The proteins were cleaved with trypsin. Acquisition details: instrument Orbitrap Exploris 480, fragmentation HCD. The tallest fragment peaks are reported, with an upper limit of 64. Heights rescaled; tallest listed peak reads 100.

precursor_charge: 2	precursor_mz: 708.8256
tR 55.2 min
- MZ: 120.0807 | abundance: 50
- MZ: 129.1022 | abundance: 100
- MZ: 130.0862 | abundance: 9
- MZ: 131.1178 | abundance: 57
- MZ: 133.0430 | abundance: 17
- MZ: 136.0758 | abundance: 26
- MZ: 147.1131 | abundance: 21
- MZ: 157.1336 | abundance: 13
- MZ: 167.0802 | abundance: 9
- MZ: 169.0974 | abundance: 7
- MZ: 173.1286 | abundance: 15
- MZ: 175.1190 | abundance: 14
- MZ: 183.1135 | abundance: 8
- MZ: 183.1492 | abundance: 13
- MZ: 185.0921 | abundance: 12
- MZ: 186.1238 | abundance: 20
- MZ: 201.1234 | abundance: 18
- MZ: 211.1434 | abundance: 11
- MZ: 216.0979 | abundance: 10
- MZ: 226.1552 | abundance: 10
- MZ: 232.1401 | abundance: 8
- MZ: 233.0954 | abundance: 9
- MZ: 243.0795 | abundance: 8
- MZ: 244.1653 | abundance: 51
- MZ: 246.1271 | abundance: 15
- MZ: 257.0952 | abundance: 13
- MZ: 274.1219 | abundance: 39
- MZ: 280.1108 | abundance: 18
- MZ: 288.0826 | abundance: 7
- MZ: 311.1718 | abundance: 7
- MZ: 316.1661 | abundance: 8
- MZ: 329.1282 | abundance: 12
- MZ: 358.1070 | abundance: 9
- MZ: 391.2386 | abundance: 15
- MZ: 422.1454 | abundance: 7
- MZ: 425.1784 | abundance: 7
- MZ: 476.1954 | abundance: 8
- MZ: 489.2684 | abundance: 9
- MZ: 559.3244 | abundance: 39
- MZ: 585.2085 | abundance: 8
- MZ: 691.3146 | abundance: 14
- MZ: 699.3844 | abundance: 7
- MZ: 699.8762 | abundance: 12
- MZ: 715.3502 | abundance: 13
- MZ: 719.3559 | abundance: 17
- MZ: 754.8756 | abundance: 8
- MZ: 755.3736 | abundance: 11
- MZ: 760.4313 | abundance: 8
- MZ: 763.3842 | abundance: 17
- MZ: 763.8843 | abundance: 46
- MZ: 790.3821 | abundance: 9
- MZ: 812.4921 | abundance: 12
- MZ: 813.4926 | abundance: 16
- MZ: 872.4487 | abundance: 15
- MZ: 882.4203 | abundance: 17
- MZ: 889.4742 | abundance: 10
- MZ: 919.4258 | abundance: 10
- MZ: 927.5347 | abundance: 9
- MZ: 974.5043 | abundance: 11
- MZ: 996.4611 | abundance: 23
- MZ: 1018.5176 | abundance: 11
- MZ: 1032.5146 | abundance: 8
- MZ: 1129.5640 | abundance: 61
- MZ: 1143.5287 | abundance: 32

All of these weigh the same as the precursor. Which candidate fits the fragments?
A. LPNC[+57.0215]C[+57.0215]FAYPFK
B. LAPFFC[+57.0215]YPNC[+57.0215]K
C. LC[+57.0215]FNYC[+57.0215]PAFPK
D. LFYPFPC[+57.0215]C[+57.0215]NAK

It is C, LC[+57.0215]FNYC[+57.0215]PAFPK. Tally of matched b and y ions: 3 for A, 2 for B, 9 for C and 1 for D.

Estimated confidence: very high, 99%
Peak annotations:
120.0807 → imm. F
129.1022 → y1-H2O
130.0862 → y1-NH3
133.0430 → imm. C(cam)
136.0758 → imm. Y
147.1131 → y1
226.1552 → y2-H2O
244.1653 → y2
246.1271 → a2
274.1219 → b2
316.1661 → internal-PAF
329.1282 → internal-C[+57.0215]PA
391.2386 → y3
476.1954 → internal-C[+57.0215]PAF
559.3244 → y5
719.3559 → y6
882.4203 → y7
996.4611 → y8
1143.5287 → y9